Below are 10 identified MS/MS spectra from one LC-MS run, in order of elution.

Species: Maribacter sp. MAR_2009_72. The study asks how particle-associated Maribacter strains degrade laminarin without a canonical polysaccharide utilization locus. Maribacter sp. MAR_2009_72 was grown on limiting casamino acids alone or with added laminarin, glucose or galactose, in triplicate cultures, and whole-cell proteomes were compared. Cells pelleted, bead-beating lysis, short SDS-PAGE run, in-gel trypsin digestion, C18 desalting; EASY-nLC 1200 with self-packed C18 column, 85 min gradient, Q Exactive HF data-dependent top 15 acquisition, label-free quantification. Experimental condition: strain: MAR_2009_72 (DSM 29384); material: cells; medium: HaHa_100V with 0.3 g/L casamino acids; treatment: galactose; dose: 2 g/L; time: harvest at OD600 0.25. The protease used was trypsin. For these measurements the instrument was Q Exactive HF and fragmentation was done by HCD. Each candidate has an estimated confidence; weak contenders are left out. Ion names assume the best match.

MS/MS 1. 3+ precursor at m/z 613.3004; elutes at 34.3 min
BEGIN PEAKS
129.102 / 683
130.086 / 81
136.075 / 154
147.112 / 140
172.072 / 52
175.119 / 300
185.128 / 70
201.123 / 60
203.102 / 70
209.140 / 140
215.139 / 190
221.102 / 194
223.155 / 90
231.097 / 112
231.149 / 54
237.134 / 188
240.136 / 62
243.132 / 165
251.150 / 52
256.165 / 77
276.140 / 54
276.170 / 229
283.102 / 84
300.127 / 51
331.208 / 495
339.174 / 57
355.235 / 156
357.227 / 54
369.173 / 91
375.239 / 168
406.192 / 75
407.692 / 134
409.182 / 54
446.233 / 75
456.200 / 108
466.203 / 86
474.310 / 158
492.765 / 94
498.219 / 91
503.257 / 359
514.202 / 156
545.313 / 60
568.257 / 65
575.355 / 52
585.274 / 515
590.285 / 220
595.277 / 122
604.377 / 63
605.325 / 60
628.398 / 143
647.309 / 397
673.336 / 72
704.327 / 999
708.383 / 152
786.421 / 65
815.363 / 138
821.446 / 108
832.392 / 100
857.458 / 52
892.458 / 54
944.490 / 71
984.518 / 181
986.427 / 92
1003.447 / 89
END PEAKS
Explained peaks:
175.12	y1
331.21	y3
446.23	y4
503.26	y5
590.29	y6
647.31	y7
704.33	y8
832.39	y9
1003.45	y11
276.17	b2
375.24	b3
474.31	b4
575.36	b5
892.46	b8
815.36	y9-NH3
407.69	y9-H2O^2+
986.43	y11-NH3
357.23	b3-H2O
172.07	internal GN
201.12	internal VT
203.10	internal TQ(deam)-CO
231.10	internal TQ(deam)
Best hit: FKVVTQ(deam)MGNQGGSGDGVR
Estimated confidence: 90%
PTMs: deamidation on Q6
Molecular formula: C76H124N24O27S
Intensity explained: 46%
Residues the ladder does not order: F1-K2, Q6-M7, G16-V17

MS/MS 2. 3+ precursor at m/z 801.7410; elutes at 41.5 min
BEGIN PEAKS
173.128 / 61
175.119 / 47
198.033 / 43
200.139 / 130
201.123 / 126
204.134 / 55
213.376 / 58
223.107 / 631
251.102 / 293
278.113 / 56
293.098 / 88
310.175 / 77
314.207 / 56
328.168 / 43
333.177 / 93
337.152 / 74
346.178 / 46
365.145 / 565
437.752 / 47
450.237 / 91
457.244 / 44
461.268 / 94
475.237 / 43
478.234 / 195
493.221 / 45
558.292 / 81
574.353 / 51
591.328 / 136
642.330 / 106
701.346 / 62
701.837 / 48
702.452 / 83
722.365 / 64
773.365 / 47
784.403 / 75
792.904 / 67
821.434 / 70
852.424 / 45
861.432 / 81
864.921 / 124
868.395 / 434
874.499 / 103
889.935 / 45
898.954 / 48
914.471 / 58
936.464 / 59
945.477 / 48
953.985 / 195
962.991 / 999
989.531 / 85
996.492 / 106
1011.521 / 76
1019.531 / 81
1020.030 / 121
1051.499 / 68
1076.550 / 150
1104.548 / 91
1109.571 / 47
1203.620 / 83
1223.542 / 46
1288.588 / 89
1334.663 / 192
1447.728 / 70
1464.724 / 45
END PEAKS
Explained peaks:
204.13	y2
333.18	y3
461.27	y4
574.35	y5
702.45	y6
874.50	y8
437.75	y8^2+
989.53	y9
1104.55	y10
1203.62	y11
1334.66	y12
1447.73	y13
792.90	y14^2+
864.92	y16^2+
914.47	y17^2+
962.99	y18^2+
1019.53	y19^2+
1076.55	y20^2+
251.10	b2
365.15	b3
478.23	b4
784.40	y14-NH3^2+
953.99	y18-H2O^2+
223.11	a2
337.15	a3
450.24	a4
278.11	internal YN
591.33	internal PVGSHI
1020.03	y19^2+ M+1
Best hit: SYNLPVGSHIMVDDGDKIKEGK via the M+1 peak
Estimated confidence: 99%
PTMs: none
Molecular formula: C104H168N28O35S
Intensity explained: 65%
Residues the ladder does not order: S1-Y2, G7-S8, G15-D16, G21-K22

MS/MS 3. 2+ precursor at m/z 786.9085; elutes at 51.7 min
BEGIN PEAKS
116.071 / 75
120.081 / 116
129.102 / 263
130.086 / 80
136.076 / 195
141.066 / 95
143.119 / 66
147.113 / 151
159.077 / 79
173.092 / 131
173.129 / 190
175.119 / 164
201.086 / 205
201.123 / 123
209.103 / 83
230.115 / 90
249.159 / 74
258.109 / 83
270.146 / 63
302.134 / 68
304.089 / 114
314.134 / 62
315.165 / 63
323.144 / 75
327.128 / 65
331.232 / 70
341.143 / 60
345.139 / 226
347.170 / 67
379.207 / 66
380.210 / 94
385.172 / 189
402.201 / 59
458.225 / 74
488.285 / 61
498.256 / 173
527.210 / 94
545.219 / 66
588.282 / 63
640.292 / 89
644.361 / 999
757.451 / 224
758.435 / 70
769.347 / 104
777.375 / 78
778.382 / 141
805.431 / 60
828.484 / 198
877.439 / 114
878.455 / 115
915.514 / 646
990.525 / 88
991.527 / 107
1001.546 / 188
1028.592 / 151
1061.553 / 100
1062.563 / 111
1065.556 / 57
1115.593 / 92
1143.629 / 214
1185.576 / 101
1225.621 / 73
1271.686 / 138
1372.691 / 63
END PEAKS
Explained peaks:
147.11	y1
331.23	y3
644.36	y6
757.45	y7
828.48	y8
915.51	y9
1028.59	y10
1143.63	y11
1271.69	y13
201.09	b2
302.13	b3
545.22	b6
129.10	y1-H2O
130.09	y1-NH3
341.14	b4-H2O
527.21	b6-H2O
640.29	b7-H2O
173.09	a2
141.07	internal TG-H2O
159.08	internal TG
173.13	internal IS-CO
201.12	internal IS
230.12	internal TGA
314.13	internal PTD
345.14	internal TGAD
385.17	internal PTDA
498.26	internal PTDAI
Best hit: GE(me)TGADISAIPTDAIK
Estimated confidence: 90%
PTMs: methylation on E2
Molecular formula: C67H113N17O26
Intensity explained: 60%
Residues the ladder does not order: G1-E2, G4-A5, P11-D13, A14-I15

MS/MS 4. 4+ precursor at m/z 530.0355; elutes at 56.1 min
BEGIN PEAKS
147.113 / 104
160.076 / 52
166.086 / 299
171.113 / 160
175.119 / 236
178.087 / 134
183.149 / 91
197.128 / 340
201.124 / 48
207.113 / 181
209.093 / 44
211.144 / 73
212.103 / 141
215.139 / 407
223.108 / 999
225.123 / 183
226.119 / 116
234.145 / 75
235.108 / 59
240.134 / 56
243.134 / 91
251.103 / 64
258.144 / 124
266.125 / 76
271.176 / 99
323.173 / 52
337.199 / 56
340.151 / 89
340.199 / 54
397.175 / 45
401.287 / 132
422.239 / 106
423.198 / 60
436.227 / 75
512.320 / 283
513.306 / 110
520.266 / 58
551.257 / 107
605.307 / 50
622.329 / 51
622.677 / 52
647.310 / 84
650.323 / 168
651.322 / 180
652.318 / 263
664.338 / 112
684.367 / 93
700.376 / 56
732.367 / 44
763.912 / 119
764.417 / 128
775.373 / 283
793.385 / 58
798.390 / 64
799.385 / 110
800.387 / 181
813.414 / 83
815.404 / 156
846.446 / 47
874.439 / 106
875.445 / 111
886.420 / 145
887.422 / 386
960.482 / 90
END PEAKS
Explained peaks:
147.11	y1
422.24	y3
684.37	y5
813.41	y6
960.48	y7
763.91	y12^2+
622.68	y15^3+
251.10	b2
258.14	y2-NH3
223.11	a2
340.20	internal PNK
764.42	y12^2+ M+1
Best hit: SYPNKPILDKFEYVFQK via the M+1 peak
Estimated confidence: 90%
PTMs: none
Molecular formula: C102H150N22O27
Intensity explained: 23%
Residues the ladder does not order: S1-Y2, P3-K5, P6-K10, Y13-V14, F15-Q16

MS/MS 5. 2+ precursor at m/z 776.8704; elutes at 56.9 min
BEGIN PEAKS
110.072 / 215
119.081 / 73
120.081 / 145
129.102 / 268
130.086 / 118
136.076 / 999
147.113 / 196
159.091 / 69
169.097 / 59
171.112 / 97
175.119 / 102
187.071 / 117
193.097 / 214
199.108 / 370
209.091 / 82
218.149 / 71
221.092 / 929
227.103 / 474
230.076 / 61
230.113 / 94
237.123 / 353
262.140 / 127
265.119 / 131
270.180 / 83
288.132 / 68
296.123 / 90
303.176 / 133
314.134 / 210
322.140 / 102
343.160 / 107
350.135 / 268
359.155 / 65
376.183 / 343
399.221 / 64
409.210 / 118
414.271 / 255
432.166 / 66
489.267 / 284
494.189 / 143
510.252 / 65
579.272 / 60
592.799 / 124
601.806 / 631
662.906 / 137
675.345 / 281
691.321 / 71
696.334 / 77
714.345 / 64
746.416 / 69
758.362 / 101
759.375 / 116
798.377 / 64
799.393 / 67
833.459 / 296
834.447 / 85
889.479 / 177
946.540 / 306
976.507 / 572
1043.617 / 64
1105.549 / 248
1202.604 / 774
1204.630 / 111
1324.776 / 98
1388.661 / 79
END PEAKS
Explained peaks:
147.11	y1
262.14	y2
376.18	y3
489.27	y4
675.35	y5
889.48	y7
976.51	y8
1105.55	y9
1202.60	y10
601.81	y10^2+
1388.66	y12
221.09	b2
350.14	b3
129.10	y1-H2O
130.09	y1-NH3
359.16	y3-NH3
592.80	y10-H2O^2+
193.10	a2
322.14	a3
187.07	internal GE
199.11	internal EP-CO
209.09	internal EP-H2O
227.10	internal EP
230.08	internal ND
288.13	internal TW
296.12	internal PES-H2O
314.13	internal PES
343.16	internal LND
714.35	internal PESITW
136.08	Y immonium
159.09	W immonium
Best hit: YGEPESITWLNDK via the M+1 peak
Estimated confidence: 99%
PTMs: none
Molecular formula: C70H102N16O24
Intensity explained: 68%
Residues the ladder does not order: I7-T8

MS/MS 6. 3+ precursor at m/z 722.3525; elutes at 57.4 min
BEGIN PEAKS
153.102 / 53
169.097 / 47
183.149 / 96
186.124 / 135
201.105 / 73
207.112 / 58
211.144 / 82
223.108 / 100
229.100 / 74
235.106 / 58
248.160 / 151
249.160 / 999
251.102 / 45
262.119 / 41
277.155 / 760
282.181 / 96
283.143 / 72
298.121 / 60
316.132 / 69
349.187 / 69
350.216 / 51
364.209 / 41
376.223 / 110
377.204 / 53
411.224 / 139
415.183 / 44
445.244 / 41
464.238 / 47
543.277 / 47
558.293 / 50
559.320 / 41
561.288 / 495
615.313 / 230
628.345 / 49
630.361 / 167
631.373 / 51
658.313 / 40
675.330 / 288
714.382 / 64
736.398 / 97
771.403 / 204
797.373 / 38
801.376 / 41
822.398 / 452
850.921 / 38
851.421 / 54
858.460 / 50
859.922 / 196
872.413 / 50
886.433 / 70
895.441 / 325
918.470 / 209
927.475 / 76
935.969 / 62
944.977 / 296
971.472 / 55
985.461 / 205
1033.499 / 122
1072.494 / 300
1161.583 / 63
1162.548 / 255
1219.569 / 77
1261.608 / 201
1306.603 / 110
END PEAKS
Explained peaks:
377.20	y3
464.24	y4
561.29	y5
675.33	y6
822.40	y7
985.46	y8
1072.49	y9
1219.57	y10
1306.60	y11
186.12	b2
349.19	b3
559.32	b5
630.36	b6
364.21	b7^2+
858.46	b8
850.92	b15^2+
543.28	y5-H2O
658.31	y6-NH3
169.10	b2-NH3
927.48	b9-H2O
1161.58	b11-H2O
1162.55	b11-NH3
282.18	internal PIA
298.12	internal PMS-H2O
316.13	internal PMS
415.18	internal PSTE
445.24	internal YPIA
851.42	b15^2+ M+1
Best hit: GKYPIAPMSFSYFNPSTEK via the M+1 peak
Estimated confidence: 98%
PTMs: none
Molecular formula: C101H146N22O29S
Intensity explained: 39%
Residues the ladder does not order: G1-K2, P4-I5, T17-K19

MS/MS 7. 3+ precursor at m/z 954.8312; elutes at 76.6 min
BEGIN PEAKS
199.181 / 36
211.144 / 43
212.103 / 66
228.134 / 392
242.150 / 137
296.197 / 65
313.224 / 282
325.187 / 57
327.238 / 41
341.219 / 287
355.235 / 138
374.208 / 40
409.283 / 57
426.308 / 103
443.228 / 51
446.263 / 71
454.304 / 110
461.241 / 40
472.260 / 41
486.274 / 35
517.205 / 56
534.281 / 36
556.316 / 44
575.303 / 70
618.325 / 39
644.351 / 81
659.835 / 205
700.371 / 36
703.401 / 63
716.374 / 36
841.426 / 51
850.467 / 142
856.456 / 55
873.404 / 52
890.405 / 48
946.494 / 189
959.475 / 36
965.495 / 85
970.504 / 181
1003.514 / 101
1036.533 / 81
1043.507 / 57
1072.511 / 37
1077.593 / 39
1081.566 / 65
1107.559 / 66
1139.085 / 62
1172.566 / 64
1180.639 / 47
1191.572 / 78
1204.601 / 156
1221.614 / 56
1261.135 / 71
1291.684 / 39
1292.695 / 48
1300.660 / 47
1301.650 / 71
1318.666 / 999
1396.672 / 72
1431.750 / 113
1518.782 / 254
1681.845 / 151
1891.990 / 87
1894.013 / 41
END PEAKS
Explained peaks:
446.26	y4
575.30	y5
703.40	y6
850.47	y7
965.50	y8
1036.53	y9
1107.56	y10
1221.61	y11
1318.67	y12
659.84	y12^2+
1431.75	y13
716.37	y13^2+
1518.78	y14
1681.85	y15
841.43	y15^2+
1891.99	y17
946.49	y17^2+
1003.51	y18^2+
1081.57	y20^2+
1139.09	y21^2+
1204.60	y22^2+
1261.14	y23^2+
228.13	b3
341.22	b4
454.30	b5
700.37	b7
856.46	b9
970.50	b10
1180.64	b12
1300.66	y12-H2O
1301.65	y12-NH3
313.22	a4
426.31	a5
211.14	internal PL
212.10	internal NP
242.15	internal GAL
325.19	internal NPL
355.24	internal GALI
374.21	internal PLY
461.24	internal PLYS
Best hit: VGALIMDGVNPLYSLPNAADFKEGLEK via the M+1 peak
Estimated confidence: 99%
PTMs: none
Molecular formula: C129H205N31O40S
Intensity explained: 82%
Residues the ladder does not order: V1-A3, G8-V9, P11-L12, G24-K27

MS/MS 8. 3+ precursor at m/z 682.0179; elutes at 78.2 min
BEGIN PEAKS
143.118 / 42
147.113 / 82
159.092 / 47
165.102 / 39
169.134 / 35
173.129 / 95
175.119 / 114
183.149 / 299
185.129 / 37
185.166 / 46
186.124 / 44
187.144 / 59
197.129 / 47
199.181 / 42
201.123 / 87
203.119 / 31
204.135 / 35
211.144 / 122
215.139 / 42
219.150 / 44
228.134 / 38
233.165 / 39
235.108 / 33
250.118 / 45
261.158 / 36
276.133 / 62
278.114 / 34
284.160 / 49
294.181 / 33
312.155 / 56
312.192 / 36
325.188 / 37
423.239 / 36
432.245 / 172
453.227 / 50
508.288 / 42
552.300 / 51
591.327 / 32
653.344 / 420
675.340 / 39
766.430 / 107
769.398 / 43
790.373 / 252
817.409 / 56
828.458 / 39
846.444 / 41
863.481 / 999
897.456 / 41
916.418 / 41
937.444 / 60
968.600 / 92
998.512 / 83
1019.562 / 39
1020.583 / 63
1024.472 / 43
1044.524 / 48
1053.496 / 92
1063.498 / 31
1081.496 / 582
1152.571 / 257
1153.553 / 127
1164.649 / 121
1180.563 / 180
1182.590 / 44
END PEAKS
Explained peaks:
175.12	y1
453.23	y3
552.30	y4
653.34	y5
766.43	y6
863.48	y7
432.25	y7^2+
1019.56	y9
675.34	b5
790.37	b6
937.44	b7
1024.47	b8
1081.50	b9
1180.56	b10
423.24	y7-H2O^2+
1053.50	a9
1152.57	a10
169.13	internal VP-CO
173.13	internal TV-CO
183.15	internal PI-CO
187.14	internal IT-CO
197.13	internal VP
201.12	internal TV
211.14	internal PI
215.14	internal IT
235.11	internal FS
294.18	internal PIT-H2O
312.19	internal PIT
Best hit: IREEFDFSGVPITVFMR via the M+1 peak
Estimated confidence: 99%
PTMs: none
Molecular formula: C94H143N23O26S
Intensity explained: 71%
Residues the ladder does not order: I1-F5, F15-M16

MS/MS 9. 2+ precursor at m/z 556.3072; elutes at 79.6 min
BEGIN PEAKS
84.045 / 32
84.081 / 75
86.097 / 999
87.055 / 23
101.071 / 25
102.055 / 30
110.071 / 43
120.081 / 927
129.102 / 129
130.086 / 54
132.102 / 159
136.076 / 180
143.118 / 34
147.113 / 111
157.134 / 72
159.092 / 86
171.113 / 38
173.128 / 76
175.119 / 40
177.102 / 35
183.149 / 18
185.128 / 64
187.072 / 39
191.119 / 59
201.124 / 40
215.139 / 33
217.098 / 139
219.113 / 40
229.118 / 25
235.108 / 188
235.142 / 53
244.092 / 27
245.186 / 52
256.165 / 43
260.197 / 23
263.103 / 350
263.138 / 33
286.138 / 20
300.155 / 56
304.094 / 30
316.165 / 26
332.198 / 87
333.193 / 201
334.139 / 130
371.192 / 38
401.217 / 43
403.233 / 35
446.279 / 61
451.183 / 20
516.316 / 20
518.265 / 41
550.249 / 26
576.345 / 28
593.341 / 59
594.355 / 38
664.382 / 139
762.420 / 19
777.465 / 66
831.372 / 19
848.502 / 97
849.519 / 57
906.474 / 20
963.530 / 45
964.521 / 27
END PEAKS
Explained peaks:
147.11	y1
333.19	y2
446.28	y3
593.34	y4
664.38	y5
777.47	y6
848.50	y7
963.53	y8
263.10	b2
334.14	b3
518.27	b5
129.10	y1-H2O
130.09	y1-NH3
316.17	y2-NH3
235.11	a2
157.13	internal AL-CO
185.13	internal AL
187.07	internal DA
191.12	internal AF-CO
219.11	internal AF
256.17	internal ALA
300.16	internal DAL
332.20	internal LAF
371.19	internal DALA
403.23	internal ALAF
84.08	K-NH3 immonium
86.10	L/I immonium
120.08	F immonium
159.09	W immonium
Best hit: FDALAFLWK via the M+1 peak
Estimated confidence: 99%
PTMs: none
Molecular formula: C57H79N11O12
Intensity explained: 74%
Residues the ladder does not order: none

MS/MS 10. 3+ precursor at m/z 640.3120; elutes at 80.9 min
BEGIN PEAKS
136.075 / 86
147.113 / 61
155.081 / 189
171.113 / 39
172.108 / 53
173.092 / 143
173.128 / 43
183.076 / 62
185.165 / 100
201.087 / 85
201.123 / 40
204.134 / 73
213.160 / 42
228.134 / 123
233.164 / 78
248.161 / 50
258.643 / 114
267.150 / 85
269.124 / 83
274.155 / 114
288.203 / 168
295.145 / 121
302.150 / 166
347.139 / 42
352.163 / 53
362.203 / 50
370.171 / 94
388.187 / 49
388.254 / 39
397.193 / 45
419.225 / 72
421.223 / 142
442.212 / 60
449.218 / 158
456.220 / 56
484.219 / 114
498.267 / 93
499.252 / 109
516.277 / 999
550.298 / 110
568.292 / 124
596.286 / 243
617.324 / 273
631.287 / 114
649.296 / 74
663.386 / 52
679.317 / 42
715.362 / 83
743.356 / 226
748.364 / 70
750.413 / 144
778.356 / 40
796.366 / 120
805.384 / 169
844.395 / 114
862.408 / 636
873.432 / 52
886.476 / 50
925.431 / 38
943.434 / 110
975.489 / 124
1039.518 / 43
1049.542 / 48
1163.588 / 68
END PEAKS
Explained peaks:
147.11	y1
248.16	y2
362.20	y3
419.23	y4
516.28	y5
258.64	y5^2+
617.32	y6
748.36	y7
805.38	y8
862.41	y9
975.49	y10
201.09	b2
649.30	b6
796.37	b7
943.43	b8
498.27	y5-H2O
499.25	y5-NH3
844.40	y9-H2O
183.08	b2-H2O
484.22	b5-H2O
631.29	b6-H2O
778.36	b7-H2O
925.43	b8-H2O
173.09	a2
155.08	internal PG
171.11	internal LG
228.13	internal LGG
267.15	internal FF-CO
269.12	internal PGN
295.15	internal FF
302.15	internal PGF
347.14	internal GGMT
352.16	internal GFF
370.17	internal TPGN
442.21	internal FFF
449.22	internal PGFF
596.29	internal PGFFF
743.36	internal PGFFFF
Best hit: EAPGFFFFLGGMTPGNTK via the M+1 peak
Estimated confidence: 99%
PTMs: none
Molecular formula: C91H128N20O24S
Intensity explained: 74%
Residues the ladder does not order: E1-A2, P3-F6